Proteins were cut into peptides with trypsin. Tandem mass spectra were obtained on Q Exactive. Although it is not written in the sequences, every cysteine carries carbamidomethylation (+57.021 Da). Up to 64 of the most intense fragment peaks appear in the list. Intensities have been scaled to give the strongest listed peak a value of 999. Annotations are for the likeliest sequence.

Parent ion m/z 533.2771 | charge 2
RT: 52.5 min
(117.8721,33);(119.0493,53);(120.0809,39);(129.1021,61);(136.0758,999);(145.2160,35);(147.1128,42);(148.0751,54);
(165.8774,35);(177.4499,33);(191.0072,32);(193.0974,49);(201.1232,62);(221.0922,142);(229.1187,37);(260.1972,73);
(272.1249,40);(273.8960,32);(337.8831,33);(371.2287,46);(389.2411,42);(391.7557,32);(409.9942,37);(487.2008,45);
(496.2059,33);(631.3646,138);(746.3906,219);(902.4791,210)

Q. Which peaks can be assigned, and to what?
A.
y1 +K 147.1128
y2 +L 260.1972
y3 +E 389.2411
y5 +LE 631.3646
y6 +D 746.3906
y8 +GV 902.4791
b2 +YG 221.0922
y1-18 129.1021
y3-18 371.2287
a2 193.0974
internal DL-28 201.1232
internal DL 229.1187
internal GVD 272.1249
internal DLEE 487.2008
imm Y 136.0758

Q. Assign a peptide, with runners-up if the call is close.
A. YGVDLEELK
Confidence: confident

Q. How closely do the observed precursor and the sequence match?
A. m/z (calc) = 533.2768; error = +0.6 ppm.

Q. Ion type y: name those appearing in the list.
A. y1, y2, y3, y5, y6 and y8.

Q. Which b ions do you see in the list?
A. b2.